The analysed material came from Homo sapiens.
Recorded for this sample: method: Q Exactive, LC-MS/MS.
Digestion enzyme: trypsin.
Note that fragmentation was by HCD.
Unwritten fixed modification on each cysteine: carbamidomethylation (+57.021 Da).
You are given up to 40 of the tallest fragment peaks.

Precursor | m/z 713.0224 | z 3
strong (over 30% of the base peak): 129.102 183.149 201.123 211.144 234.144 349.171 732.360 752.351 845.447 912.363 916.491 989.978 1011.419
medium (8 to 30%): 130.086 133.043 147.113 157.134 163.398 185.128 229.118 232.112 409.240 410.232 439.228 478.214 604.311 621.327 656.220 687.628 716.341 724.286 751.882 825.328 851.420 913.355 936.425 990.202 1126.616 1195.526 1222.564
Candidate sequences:
* KFAQEQIAPLVSTMDEN[+0.9840]SK (confidence 0.99)
Chemical formula: C92H149N23O33S
Species: Homo sapiens
Precursor neutral mass: 2136.045 Da
Order not shown by the fragments: K1-E5, P9-L10, M14-D15
What each peak is: 129.102 = y1-H2O; 130.086 = y1-NH3; 147.113 = y1; 157.134 = internal IA-CO; 183.149 = internal PL-CO; 185.128 = internal IA; 211.144 = internal PL; 234.144 = y2; 349.171 = y3; 478.214 = y4; 604.311 = b5; 724.286 = y6; 732.360 = b6; 825.328 = y7; 845.447 = b7; 912.363 = y8; 916.491 = b8; 1011.419 = y9; 1126.616 = b10